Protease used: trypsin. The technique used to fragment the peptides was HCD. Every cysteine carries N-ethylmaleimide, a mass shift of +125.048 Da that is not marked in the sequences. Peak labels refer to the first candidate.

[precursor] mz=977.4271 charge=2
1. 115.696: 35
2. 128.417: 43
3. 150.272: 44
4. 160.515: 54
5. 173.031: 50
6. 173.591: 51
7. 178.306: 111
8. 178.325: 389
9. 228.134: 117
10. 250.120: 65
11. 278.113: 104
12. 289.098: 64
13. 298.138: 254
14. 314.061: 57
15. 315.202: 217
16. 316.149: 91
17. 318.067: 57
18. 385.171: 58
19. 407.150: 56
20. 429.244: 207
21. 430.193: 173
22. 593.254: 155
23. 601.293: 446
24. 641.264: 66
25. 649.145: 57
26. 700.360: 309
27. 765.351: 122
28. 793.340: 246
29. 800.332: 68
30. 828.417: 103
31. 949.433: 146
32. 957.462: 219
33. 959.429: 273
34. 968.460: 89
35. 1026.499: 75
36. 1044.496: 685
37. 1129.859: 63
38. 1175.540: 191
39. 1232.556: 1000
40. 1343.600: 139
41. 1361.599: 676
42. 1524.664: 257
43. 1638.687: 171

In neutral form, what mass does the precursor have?
1952.840 Da, calculated as (m/z − 1.00728) × 2.

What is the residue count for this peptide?
It has 18 residues.

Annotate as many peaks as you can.
315.202 [y(3) +PAK] | 429.244 [y(4) +N] | 601.293 [y(6) +GD] | 700.360 [y(7) +V] | 828.417 [y(8) +Q] | 957.462 [y(9) +E] | 1044.496 [y(10) +S] | 1175.540 [y(11) +M] | 1232.556 [y(12) +G] | 1361.599 [y(13) +E] | 1524.664 [y(14) +Y] | 1638.687 [y(15) +N] | 316.149 [b(3) +DSI] | 430.193 [b(4) +N] | 593.254 [b(5) +Y] | 1343.600 [y(13)-H2O] | 298.138 [b(3)-H2O] | 228.134 [int(IN)] | 250.120 [int(NY-CO)] | 278.113 [int(NY)]

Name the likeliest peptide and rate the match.
DSINYEGMSEQVGDNPAK (confident)

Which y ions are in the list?
y3, y4, y6, y7, y8, y9, y10, y11, y12, y13, y14 and y15.

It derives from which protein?
BY PROTMAP: gi|472586996|gb|EMS24495.1| glucose inhibited division protein A [Rhodosporidium toruloides NP11] gi|647394819|emb|CDR36053.1| RHTO0S01e13168g1_1 [Rhodosporidium toruloides] (FGENESH: predicted gene_2.322, A0A0K3C9J3, Rhodotorula toruloides), residues 267 to 284.

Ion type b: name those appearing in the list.
b3, b4 and b5.

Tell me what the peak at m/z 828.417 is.
Peak at m/z 828.417, assigned y(8): the last 8 residues (QVGDNPAK), charge 1+.